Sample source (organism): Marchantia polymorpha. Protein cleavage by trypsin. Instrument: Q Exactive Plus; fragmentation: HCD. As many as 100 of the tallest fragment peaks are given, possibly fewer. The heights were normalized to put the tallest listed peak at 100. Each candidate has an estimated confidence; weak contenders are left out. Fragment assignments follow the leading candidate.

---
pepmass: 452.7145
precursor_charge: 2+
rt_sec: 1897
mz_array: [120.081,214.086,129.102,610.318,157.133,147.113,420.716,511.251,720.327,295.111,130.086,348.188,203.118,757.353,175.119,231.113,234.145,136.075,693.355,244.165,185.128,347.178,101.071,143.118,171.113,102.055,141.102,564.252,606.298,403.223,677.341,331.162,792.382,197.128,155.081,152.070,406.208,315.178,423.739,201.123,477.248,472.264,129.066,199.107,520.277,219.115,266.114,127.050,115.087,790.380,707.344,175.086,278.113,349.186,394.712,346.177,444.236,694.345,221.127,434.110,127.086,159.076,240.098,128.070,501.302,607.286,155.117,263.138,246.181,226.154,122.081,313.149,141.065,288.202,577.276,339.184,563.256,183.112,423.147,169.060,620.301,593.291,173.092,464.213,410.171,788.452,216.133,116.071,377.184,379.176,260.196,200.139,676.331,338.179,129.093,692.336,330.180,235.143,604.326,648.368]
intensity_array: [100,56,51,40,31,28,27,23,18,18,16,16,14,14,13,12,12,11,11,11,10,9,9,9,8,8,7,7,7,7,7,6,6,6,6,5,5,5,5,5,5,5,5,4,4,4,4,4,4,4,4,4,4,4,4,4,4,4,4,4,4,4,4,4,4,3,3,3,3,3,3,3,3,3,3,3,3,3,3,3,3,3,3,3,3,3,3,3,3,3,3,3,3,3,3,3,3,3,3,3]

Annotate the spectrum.
147.113 → y1+
234.145 → y2+
348.188 → y3+
511.251 → y4+
610.318 → y5+
757.353 → y6+
295.111 → b2+
129.102 → y1-H2O+
130.086 → y1-NH3+
216.133 → y2-H2O+
330.180 → y3-H2O+
331.162 → y3-NH3+
593.291 → y5-NH3+
693.355 → y6-CH4SO+
231.113 → b2-CH4SO+
607.286 → b5-CH4SO+
420.716 → precursor-CH4SO++
377.184 → int VYN
410.171 → int M(+15.99)VY
464.213 → int VYNS
120.081 → Imm-F
136.075 → Imm-Y

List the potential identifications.
FM(+15.99)VYNSK
ID confidence: 99%

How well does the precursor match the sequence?
Against the calculated m/z of 452.7153, the error is -1.8 ppm.